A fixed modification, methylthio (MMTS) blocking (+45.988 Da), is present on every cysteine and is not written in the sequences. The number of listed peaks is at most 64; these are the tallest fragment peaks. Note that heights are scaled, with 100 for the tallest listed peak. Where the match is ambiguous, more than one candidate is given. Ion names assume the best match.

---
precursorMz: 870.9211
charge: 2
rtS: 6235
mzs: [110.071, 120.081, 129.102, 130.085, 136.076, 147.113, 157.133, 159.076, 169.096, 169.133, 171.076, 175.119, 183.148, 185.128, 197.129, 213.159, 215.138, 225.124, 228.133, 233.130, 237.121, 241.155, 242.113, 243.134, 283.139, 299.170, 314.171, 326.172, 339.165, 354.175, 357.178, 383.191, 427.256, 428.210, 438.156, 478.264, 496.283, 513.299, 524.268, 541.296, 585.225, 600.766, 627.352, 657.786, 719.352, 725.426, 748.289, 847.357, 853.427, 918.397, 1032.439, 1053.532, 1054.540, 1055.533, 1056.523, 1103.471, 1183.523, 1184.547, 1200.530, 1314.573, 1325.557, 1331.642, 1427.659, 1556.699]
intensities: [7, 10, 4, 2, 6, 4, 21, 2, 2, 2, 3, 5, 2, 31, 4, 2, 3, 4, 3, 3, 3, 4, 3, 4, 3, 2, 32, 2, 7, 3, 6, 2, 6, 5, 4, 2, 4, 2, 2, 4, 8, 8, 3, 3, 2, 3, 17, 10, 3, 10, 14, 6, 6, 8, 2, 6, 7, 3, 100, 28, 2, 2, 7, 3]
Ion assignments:
  175.119 y1 +R
  438.156 y3 +CN
  585.225 y4 +F
  748.289 y5 +Y
  847.357 y6 +V
  918.397 y7 +A
  1032.439 y8 +N
  1103.471 y9 +A
  1200.530 y10 +P
  600.766 y10++
  1314.573 y11 +N
  657.786 y11++
  1427.659 y12 +L
  1556.699 y13 +E
  185.128 b2 +AI
  314.171 b3 +E
  427.256 b4 +L
  541.296 b5 +N
  524.268 b5-NH3
  157.133 a2
  513.299 a5
  169.096 int PA
  215.138 int IE-CO
  225.124 int IE-H2O
  228.133 int LN
  243.134 int IE
  283.139 int NPA
  339.165 int ELN-H2O
  354.175 int PANA
  357.178 int ELN
  120.081 Imm-F
  136.076 Imm-Y
Best match: AIELNPANAVYFCNR
P(correct): 0.99
Alternatives: none close
Modified residues: only the fixed ones
Formula: C76H117N21O22S2
Theoretical neutral mass: 1739.8123 Da
Bonds covered: 12 of 14
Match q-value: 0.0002
Precursor neutral mass: 1739.828 Da

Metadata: The specimen is from Rattus norvegicus. Experimental condition: strain: BXH6 recombinant inbred; material: liver; genotype: wild type. Digested with trypsin. Precursors were fragmented using HCD; instrument: Orbitrap Exploris 480.